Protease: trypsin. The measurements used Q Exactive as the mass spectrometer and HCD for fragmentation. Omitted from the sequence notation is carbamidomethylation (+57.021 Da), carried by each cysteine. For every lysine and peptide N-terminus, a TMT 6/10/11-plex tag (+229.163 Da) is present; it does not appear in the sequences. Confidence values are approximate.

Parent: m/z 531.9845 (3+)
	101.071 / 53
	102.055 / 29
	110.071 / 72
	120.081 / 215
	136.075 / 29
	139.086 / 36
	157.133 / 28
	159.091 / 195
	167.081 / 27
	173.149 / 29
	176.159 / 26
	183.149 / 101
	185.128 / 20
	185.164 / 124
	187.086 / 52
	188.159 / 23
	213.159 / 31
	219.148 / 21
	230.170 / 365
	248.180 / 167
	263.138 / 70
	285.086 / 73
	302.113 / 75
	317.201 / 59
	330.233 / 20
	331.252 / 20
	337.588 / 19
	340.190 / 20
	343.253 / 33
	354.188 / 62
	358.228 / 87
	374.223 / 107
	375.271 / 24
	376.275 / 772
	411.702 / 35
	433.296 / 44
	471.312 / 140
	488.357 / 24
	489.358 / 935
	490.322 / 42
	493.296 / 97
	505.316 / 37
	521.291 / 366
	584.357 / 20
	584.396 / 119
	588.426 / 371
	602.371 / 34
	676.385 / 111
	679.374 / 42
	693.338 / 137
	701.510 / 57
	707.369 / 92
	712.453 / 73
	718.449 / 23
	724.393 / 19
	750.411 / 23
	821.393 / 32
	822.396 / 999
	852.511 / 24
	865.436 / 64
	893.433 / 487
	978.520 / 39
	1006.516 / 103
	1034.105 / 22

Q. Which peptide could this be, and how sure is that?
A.
1. SGFWDALVLK, probability 99%

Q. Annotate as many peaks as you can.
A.
120.08	F immonium
157.13	internal AL-CO
159.09	W immonium
185.13	internal AL
185.16	internal LV-CO
213.16	internal LV
230.17	tag ion
302.11	internal WD
317.20	b1
374.22	b2
376.28	y1
489.36	y2
493.30	a3
521.29	b3
588.43	y3
679.37	a4
701.51	y4
707.37	b4
822.40	b5
865.44	a6
893.43	b6
978.52	a7
1006.52	b7

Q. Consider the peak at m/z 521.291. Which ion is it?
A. For m/z 521.291, the assignment is b3: the first 3 residues (SGF), charge 1+.

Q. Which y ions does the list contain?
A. y1, y2, y3 and y4.

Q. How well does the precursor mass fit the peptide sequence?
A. Error in ppm: -1.0 (calculated m/z 531.9850).